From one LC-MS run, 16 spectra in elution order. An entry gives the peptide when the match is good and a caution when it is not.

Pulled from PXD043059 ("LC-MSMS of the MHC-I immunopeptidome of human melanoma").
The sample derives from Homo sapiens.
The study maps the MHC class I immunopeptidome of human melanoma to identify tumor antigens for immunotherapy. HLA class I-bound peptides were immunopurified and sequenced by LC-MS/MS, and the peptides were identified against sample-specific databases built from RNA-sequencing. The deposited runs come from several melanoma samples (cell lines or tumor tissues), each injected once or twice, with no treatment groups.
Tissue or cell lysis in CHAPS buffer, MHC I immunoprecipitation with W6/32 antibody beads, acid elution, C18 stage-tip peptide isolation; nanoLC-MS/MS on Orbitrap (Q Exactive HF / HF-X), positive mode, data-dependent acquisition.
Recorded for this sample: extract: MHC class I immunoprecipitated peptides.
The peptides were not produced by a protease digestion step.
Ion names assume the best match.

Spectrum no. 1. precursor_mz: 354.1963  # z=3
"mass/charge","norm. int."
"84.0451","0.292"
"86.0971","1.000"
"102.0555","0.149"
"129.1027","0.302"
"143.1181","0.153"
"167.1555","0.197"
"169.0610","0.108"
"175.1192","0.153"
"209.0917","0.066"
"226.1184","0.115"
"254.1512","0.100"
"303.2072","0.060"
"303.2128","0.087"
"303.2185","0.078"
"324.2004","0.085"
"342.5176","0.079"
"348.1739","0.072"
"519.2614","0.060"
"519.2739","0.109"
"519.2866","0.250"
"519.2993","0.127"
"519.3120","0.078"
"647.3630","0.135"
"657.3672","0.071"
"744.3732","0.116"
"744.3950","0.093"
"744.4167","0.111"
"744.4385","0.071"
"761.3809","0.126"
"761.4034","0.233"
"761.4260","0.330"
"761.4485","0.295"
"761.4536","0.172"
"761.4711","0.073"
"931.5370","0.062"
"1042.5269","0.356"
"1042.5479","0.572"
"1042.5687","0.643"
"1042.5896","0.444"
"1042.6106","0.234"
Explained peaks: y1 = 175.1192, y2 = 303.2128, y4 = 519.2866, y5(2+) = 324.2004, y6 = 761.4260, y8 = 931.5370, y6-NH3 = 744.3950, b2-H2O = 169.0610, a1 = 102.0555, imm(E-H2O) = 84.0451, imm(L/I) = 86.0971
Match: EGINKSEKR
ID confidence: 99%
PTMs: none; Bond coverage: 6 of 8; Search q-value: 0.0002; Precursor neutral mass: 1059.567 Da

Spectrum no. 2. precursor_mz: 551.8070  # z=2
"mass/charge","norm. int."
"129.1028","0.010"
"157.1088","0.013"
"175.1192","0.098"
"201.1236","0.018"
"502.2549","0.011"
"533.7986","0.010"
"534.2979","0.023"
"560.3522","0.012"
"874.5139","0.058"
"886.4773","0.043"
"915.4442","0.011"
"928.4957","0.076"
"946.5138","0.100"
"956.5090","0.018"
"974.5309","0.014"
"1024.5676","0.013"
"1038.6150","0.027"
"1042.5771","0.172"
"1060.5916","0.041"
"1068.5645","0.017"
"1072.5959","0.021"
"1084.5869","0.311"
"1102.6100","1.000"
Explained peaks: y1 = 175.1192, b8 = 928.4957, y1-H2O = 157.1088, precursor = 1102.6100
Match: IAM[Oxidation]KNPKER
ID confidence: 60%
Other possibilities: none of these (40%)
Precursor neutral mass: 1101.599 Da

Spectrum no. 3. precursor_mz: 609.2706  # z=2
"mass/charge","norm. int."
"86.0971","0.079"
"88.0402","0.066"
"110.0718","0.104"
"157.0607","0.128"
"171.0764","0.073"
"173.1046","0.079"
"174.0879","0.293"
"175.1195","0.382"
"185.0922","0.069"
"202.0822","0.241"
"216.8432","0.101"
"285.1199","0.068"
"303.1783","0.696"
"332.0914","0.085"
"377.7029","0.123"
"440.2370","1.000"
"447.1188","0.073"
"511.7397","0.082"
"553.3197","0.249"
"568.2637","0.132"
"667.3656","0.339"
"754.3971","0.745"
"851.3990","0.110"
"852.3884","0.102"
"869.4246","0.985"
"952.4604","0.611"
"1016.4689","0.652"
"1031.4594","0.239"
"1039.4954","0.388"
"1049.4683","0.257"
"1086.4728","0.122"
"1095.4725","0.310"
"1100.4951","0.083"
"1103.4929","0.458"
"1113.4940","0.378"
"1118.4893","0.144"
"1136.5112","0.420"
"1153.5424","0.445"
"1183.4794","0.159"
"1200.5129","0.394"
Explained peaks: y1 = 175.1195, y2 = 303.1783, y3 = 440.2370, y4 = 553.3197, y5 = 667.3656, y6 = 754.3971, y6(2+) = 377.7029, y7 = 869.4246, y8 = 1016.4689, y9 = 1103.4929, b2 = 202.0822, y8-CH4SO = 952.4604, y9-CH4SO = 1039.4954, y9-NH3 = 1086.4728, b3-CH4SO = 285.1199, b3-NH3 = 332.0914, b4-NH3 = 447.1188, a2 = 174.0879, imm(L/I) = 86.0971, imm(D) = 88.0402, imm(H) = 110.0718
Match: NSM[Oxidation]DSNIHQR
ID confidence: 99%
PTMs: oxidation on M3; Bond coverage: 9 of 9; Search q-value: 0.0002; Precursor neutral mass: 1216.527 Da

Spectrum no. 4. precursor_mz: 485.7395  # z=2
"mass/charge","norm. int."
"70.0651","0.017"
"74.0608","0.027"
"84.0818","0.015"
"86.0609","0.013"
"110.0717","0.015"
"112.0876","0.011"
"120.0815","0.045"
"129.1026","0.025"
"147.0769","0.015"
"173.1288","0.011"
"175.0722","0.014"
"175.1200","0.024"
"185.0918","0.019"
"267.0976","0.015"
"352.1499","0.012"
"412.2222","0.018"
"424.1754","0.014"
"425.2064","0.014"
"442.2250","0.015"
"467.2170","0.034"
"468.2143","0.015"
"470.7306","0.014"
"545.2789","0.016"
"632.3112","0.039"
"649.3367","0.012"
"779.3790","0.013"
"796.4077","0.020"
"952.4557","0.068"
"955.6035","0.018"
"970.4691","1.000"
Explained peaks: y1 = 175.1200, y6 = 649.3367, y7 = 796.4077, y8(2+) = 442.2250, b2 = 175.0722, y5-NH3 = 545.2789, y6-NH3 = 632.3112, y7-NH3 = 779.3790, a2 = 147.0769, precursor = 970.4691, imm(R-NH3) = 112.0876, imm(F) = 120.0815
Match: SSFSGSRSR
ID confidence: 90%
PTMs: none; Bond coverage: 4 of 8; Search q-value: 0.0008; Precursor neutral mass: 969.464 Da

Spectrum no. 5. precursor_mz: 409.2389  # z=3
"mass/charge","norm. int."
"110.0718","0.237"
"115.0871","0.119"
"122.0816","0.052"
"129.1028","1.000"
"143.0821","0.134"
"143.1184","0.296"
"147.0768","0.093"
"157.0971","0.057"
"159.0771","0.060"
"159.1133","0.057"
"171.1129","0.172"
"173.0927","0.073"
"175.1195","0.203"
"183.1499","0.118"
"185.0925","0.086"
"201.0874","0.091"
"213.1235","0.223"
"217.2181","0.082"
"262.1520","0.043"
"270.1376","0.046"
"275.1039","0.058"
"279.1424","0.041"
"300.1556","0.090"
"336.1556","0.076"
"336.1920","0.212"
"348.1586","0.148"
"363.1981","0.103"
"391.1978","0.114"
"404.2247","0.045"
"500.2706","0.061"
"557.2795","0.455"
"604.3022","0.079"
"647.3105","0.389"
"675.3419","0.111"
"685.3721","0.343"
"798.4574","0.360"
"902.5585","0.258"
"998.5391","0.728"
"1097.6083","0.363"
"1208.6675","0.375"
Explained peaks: y1 = 175.1195, y2 = 262.1520, y3 = 363.1981, y5 = 557.2795, y5(2+) = 279.1424, y6 = 685.3721, y7 = 798.4574, y9 = 998.5391, y10 = 1097.6083, y5-H2O(2+) = 270.1376, int(VAE) = 300.1556, imm(H) = 110.0718
Match: KVAELKGHTSR
ID confidence: 99%
PTMs: none; Bond coverage: 8 of 10; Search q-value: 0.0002; Precursor neutral mass: 1224.695 Da

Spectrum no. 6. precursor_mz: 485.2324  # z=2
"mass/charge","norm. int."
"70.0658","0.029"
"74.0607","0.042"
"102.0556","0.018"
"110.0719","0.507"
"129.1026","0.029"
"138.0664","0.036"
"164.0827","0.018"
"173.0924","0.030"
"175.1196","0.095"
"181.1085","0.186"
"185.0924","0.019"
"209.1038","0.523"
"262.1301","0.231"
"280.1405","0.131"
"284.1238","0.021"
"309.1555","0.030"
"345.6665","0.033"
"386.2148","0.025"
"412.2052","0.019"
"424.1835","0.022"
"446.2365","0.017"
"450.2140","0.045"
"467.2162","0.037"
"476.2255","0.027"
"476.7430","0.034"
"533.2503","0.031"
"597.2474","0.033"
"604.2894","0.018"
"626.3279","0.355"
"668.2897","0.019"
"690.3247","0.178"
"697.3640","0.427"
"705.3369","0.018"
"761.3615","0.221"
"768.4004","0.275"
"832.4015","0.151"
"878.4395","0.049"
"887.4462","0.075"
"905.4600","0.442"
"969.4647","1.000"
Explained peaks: y1 = 175.1196, y4 = 446.2365, y6 = 690.3247, y6(2+) = 345.6665, y7 = 761.3615, y8 = 832.4015, b2 = 209.1038, b3 = 280.1405, y6-CH4SO = 626.3279, y7-CH4SO = 697.3640, y8-CH4SO = 768.4004, b3-H2O = 262.1301, a2 = 181.1085, precursor-H2O(2+) = 476.2255, precursor = 969.4647, imm(P) = 70.0658, imm(E) = 102.0556, imm(H) = 110.0719
Match: HAAPM[Oxidation]AAER
ID confidence: 99%
PTMs: oxidation on M5; Bond coverage: 5 of 8; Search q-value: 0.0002; Precursor neutral mass: 968.450 Da

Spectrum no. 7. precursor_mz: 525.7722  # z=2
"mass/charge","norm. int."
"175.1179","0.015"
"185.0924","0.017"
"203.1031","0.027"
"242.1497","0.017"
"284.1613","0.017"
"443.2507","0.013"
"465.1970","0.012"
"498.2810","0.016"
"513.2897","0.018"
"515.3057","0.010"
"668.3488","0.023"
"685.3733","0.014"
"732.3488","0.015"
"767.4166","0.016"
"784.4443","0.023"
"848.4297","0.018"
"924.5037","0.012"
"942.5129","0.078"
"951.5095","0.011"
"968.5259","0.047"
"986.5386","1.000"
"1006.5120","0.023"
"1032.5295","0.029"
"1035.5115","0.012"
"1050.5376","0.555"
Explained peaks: y1 = 175.1179, y4 = 515.3057, y7 = 848.4297, b2 = 203.1031, y4-NH3 = 498.2810, y6-CH4SO = 685.3733, y6-NH3 = 732.3488, y7-CH4SO = 784.4443, b2-H2O = 185.0924, b3-H2O = 284.1613, precursor = 1050.5376
Match: TTVSM[Oxidation]PRSR
ID confidence: 90%
PTMs: oxidation on M5; Bond coverage: 3 of 8; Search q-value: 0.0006; Precursor neutral mass: 1049.530 Da

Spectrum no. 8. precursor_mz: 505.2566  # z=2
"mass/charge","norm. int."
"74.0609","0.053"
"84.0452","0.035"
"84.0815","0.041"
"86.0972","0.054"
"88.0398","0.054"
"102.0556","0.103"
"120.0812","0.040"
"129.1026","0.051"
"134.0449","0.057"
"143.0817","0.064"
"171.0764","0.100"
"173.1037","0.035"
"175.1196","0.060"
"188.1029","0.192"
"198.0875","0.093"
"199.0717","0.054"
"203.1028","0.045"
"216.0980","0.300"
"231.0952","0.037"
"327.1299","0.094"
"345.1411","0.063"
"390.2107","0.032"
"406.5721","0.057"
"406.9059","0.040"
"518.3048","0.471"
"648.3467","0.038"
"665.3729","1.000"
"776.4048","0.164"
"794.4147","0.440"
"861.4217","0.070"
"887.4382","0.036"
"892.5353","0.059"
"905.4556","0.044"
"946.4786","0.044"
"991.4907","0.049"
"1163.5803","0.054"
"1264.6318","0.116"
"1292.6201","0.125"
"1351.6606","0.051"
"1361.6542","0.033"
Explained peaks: y1 = 175.1196, y3 = 390.2107, y4 = 518.3048, y5 = 665.3729, y6 = 794.4147, b2 = 216.0980, b3 = 345.1411, y5-NH3 = 648.3467, y6-H2O = 776.4048, b2-H2O = 198.0875, b2-NH3 = 199.0717, b3-H2O = 327.1299, a2 = 188.1029, imm(T) = 74.0609, imm(E-H2O) = 84.0452, imm(K-NH3) = 84.0815, imm(E) = 102.0556, imm(F) = 120.0812
Match: NTEFKNTR
ID confidence: 99%
PTMs: none; Bond coverage: 5 of 7; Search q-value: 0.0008; Precursor neutral mass: 1008.499 Da

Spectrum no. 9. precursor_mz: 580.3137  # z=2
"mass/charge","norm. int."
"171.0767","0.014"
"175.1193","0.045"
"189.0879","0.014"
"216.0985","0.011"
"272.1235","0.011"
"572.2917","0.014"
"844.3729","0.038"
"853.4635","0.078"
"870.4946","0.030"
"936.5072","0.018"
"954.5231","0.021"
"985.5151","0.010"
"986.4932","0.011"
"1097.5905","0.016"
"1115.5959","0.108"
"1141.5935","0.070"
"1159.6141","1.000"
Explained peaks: y1 = 175.1193, y7 = 870.4946, b2 = 189.0879, b9 = 985.5151, y7-NH3 = 853.4635, y8-NH3 = 954.5231, b2-H2O = 171.0767, b3-H2O = 272.1235, precursor = 1159.6141
Match: TSTPNSRIQR
ID confidence: 90%
PTMs: none; Bond coverage: 3 of 9; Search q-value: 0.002; Precursor neutral mass: 1158.613 Da

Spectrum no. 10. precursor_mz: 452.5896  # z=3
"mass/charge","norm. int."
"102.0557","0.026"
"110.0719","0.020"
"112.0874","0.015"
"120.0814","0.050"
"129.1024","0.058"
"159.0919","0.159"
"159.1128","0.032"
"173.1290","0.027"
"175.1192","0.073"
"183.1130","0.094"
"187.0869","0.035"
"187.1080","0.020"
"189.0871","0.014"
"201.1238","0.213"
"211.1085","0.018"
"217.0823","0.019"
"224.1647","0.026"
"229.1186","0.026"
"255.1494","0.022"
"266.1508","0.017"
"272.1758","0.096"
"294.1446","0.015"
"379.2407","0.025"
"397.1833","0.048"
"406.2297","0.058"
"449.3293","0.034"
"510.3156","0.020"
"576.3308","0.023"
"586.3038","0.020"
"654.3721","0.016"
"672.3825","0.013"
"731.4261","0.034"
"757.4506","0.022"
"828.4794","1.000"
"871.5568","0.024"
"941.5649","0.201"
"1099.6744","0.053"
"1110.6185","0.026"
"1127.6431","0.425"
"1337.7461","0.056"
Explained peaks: y1 = 175.1192, y6 = 731.4261, y7 = 828.4794, y8 = 941.5649, y9 = 1127.6431, b2 = 229.1186, y5-NH3 = 586.3038, y7-NH3(2+) = 406.2297, y9-NH3 = 1110.6185, b2-H2O = 211.1085, b3-H2O = 397.1833, a1 = 102.0557, a2 = 201.1238, int(PKNGTR) = 654.3721, imm(R-NH3) = 112.0874, imm(W) = 159.0919
Match: EVWIPKNGTRR
ID confidence: 99%
PTMs: none; Bond coverage: 5 of 10; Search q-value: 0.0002; Precursor neutral mass: 1354.747 Da

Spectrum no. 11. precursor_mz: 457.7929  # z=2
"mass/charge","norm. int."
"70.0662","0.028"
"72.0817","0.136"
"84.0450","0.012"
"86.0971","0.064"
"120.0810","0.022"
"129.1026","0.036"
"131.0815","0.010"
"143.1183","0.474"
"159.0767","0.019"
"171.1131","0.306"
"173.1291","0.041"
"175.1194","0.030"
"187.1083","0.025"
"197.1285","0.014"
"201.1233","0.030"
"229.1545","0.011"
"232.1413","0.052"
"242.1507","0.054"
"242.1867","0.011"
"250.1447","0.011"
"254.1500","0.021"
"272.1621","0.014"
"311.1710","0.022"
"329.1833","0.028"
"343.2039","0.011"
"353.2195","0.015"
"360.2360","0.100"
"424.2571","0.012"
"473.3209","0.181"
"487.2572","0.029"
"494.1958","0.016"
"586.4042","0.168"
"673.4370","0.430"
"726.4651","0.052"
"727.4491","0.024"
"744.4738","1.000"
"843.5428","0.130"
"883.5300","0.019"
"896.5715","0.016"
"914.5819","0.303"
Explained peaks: y1 = 175.1194, y2 = 232.1413, y3 = 360.2360, y4 = 473.3209, y5 = 586.4042, y6 = 673.4370, y7 = 744.4738, y8 = 843.5428, b2 = 171.1131, b3 = 242.1507, b4 = 329.1833, y7-H2O = 726.4651, y7-NH3 = 727.4491, b4-H2O = 311.1710, b5-H2O = 424.2571, a2 = 143.1183, precursor = 914.5819, int(AS-CO) = 131.0815, int(AS) = 159.0767, int(SL-CO) = 173.1291, int(SL) = 201.1233, int(LK) = 242.1867, int(ASL-H2O) = 254.1500, int(ASL) = 272.1621, imm(V) = 72.0817, imm(L/I) = 86.0971
Match: AVASLLKGR
ID confidence: 99%
PTMs: none; Bond coverage: 8 of 8; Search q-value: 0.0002; Precursor neutral mass: 913.571 Da

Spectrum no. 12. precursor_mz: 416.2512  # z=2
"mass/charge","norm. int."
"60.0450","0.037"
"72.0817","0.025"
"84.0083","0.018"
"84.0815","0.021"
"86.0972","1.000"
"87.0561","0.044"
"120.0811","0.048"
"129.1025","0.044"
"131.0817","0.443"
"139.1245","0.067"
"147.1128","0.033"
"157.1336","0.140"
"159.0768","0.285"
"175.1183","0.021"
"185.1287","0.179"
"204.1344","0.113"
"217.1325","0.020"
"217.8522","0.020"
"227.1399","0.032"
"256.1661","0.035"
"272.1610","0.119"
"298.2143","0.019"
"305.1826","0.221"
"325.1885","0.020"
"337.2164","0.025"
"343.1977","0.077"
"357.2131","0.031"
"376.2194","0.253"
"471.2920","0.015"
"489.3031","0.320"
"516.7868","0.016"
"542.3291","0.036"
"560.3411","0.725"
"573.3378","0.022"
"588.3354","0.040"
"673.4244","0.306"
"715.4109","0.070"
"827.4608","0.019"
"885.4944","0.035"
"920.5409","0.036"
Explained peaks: y1 = 147.1128, y2 = 204.1344, y3 = 305.1826, y4 = 376.2194, y5 = 489.3031, y6 = 560.3411, y7 = 673.4244, y7(2+) = 337.2164, b2 = 159.0768, b3 = 272.1610, b4 = 343.1977, y1-H2O = 129.1025, y5-H2O = 471.2920, y6-H2O = 542.3291, b4-H2O = 325.1885, a1 = 60.0450, a2 = 131.0817, int(AI-CO) = 157.1336, int(AI) = 185.1287, int(AIA) = 256.1661, int(IAI) = 298.2143, int(AIAT) = 357.2131, imm(K-NH3) = 84.0815, imm(L/I) = 86.0972
Match: SAIAIATGK
ID confidence: 99%
PTMs: none; Bond coverage: 7 of 8; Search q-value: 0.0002; Precursor neutral mass: 830.488 Da

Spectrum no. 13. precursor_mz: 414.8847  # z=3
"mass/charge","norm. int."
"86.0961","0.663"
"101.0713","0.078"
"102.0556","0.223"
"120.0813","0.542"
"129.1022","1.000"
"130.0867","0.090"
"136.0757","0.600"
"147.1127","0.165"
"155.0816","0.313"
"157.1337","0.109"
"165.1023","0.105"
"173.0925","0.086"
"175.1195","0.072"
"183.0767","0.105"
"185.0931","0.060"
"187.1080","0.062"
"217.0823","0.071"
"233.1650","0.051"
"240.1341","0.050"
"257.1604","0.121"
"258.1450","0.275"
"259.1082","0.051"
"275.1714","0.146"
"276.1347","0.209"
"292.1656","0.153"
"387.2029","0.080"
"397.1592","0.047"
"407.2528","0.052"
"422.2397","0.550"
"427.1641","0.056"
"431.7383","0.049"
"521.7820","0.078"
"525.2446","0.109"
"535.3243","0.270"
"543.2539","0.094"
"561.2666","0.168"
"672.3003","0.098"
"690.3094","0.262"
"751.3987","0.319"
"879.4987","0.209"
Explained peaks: y1 = 147.1127, y2 = 275.1714, y3 = 422.2397, y4 = 535.3243, y6 = 751.3987, y7 = 879.4987, y8(2+) = 521.7820, y1-H2O = 129.1022, y1-NH3 = 130.0867, y2-H2O = 257.1604, y2-NH3 = 258.1450, y7-NH3(2+) = 431.7383, b2-H2O = 183.0767, b5-H2O = 561.2666, b6-H2O = 690.3094, a1 = 102.0556, a2 = 173.0925, int(SE) = 217.0823, int(FQ) = 276.1347, int(YK) = 292.1656, imm(L/I) = 86.0961, imm(Q) = 101.0713, imm(F) = 120.0813, imm(Y) = 136.0757
Match: EAYKSELFQK
ID confidence: 99%
PTMs: none; Bond coverage: 7 of 9; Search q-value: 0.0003; Precursor neutral mass: 1241.632 Da

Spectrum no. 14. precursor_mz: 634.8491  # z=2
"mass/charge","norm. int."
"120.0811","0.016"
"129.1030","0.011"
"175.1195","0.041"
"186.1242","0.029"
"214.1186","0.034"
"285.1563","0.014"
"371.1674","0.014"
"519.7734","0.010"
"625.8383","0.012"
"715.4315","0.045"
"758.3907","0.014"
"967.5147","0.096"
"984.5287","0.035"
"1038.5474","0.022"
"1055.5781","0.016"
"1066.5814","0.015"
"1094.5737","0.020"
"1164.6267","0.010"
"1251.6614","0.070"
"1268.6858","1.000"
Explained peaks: y1 = 175.1195, y5 = 715.4315, y8 = 984.5287, y9 = 1055.5781, b2 = 214.1186, b3 = 285.1563, b10 = 1094.5737, y8-NH3 = 967.5147, y9-NH3 = 1038.5474, y9-NH3(2+) = 519.7734, a2 = 186.1242, a10 = 1066.5814, precursor-H2O(2+) = 625.8383, precursor = 1268.6858
Match: NVAPGDRVWVR
ID confidence: 90%
PTMs: none; Bond coverage: 4 of 10; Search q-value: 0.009; Precursor neutral mass: 1267.684 Da

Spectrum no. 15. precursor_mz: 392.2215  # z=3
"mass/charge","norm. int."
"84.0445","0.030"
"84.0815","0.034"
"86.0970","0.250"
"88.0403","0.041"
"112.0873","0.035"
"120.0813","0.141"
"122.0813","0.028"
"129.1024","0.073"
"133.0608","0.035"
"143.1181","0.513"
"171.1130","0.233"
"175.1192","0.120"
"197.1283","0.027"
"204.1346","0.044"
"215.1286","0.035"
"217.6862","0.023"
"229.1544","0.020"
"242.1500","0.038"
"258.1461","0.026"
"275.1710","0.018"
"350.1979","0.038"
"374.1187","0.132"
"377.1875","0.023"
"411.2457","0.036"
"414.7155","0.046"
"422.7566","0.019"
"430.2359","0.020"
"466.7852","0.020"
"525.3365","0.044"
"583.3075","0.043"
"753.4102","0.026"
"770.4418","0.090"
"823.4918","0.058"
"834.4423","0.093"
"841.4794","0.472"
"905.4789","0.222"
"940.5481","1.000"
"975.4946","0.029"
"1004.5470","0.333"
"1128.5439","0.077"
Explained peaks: y1 = 175.1192, y6 = 834.4423, y7 = 905.4789, y8 = 1004.5470, b2 = 171.1130, y6-CH4SO = 770.4418, y7-CH4SO = 841.4794, y8-CH4SO = 940.5481, a2 = 143.1181, int(VAA) = 242.1500, imm(R-NH3) = 112.0873
Match: AVVAAVM[Oxidation]WRR
ID confidence: 90%
PTMs: oxidation on M7; Bond coverage: 4 of 9; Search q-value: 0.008; Precursor neutral mass: 1173.643 Da

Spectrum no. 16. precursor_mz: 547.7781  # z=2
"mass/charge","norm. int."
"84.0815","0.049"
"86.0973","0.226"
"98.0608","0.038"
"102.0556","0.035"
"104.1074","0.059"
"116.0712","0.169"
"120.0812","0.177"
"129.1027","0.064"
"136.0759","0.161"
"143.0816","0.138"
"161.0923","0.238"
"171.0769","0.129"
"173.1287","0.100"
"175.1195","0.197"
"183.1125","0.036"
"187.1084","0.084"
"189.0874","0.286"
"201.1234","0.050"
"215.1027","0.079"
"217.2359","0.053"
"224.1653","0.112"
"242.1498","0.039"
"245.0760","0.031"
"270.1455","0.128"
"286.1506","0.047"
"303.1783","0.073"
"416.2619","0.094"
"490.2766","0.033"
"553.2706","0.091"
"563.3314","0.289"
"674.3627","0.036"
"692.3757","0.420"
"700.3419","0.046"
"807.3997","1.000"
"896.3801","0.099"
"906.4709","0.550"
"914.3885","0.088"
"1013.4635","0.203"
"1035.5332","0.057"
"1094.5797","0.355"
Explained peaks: y1 = 175.1195, y2 = 303.1783, y3 = 416.2619, y4 = 563.3314, y5 = 692.3757, y6 = 807.3997, y7 = 906.4709, b2 = 189.0874, y2-NH3 = 286.1506, y5-H2O = 674.3627, b2-H2O = 171.0769, b3-H2O = 270.1455, a2 = 161.0923, int(TV-CO) = 173.1287, int(TV-H2O) = 183.1125, int(VD-CO) = 187.1084, int(TV) = 201.1234, int(VD) = 215.1027, int(LQ) = 242.1498, int(DE) = 245.0760, imm(L/I) = 86.0973, imm(E) = 102.0556, imm(F) = 120.0812
Match: STVDEFLQR
ID confidence: 99%
PTMs: none; Bond coverage: 7 of 8; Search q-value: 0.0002; Precursor neutral mass: 1093.542 Da